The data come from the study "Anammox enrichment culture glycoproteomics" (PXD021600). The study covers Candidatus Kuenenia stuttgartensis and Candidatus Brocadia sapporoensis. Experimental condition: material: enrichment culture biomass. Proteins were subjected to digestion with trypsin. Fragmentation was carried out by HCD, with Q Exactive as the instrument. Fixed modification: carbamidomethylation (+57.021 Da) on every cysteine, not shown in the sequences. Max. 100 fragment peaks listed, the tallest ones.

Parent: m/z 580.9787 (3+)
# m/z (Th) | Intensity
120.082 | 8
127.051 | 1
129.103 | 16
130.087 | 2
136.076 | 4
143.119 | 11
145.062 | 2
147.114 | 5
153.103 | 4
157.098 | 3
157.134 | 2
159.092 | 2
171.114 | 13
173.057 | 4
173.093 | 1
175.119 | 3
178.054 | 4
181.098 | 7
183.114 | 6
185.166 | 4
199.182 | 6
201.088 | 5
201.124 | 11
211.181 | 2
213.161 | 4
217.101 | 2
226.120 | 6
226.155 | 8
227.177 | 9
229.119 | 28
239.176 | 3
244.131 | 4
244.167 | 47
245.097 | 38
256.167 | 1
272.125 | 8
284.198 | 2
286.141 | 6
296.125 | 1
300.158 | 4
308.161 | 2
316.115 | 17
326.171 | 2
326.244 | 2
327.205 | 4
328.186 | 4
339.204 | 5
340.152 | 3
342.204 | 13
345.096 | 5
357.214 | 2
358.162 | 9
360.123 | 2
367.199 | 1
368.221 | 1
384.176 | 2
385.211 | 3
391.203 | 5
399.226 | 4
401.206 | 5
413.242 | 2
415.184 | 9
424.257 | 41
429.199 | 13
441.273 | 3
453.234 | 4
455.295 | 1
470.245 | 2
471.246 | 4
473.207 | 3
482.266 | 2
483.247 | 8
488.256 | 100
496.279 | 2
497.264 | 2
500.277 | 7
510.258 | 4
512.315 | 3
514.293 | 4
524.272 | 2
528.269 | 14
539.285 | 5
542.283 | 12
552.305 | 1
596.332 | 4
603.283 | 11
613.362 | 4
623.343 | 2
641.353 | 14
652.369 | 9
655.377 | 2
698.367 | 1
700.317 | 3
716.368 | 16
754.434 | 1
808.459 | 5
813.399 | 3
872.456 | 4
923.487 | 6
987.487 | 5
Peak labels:
ion	m/z
y1-H2O	129.103
y1-NH3	130.087
a2	143.119
y1	147.114
b2-H2O	153.103
b2	171.114
y2-H2O	226.155
y2	244.167
internal DGV	272.125
internal IDG	286.141
b3	300.158
internal AED	316.115
internal LDP	326.171
y3-CH4SO	327.205
internal VLD	328.186
internal EDL-H2O	340.152
internal DLL	342.204
internal EDL	358.162
internal DPM(+15.99)	360.123
internal IDGV	385.211
y3	391.203
internal LIDG	399.226
b4	415.184
y4-CH4SO	424.257
internal AEDL	429.199
y4-H2O	470.245
internal EDLL	471.246
internal LDPM(+15.99)	473.207
y4	488.256
a5	500.277
b5-H2O	510.258
y14^3	524.272
b5	528.269
y5-CH4SO	539.285
y5	603.283
a6	613.362
b6-H2O	623.343
b6	641.353
y6-CH4SO	652.369
y6	716.368
b7	754.434
y8-CH4SO	808.459
y8	872.456
y9-CH4SO	923.487
y9	987.487
Leading candidate: VAEDLLIDGVLDPM(+15.99)PK (confidence 99%)
PTMs: oxidation on M14
Chemical formula: C77H129N17O26S
Precursor mass error: +7.3 ppm
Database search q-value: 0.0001
Precursor neutral mass: 1739.914 Da
Residues the ladder does not order: V1-A2, G9-V10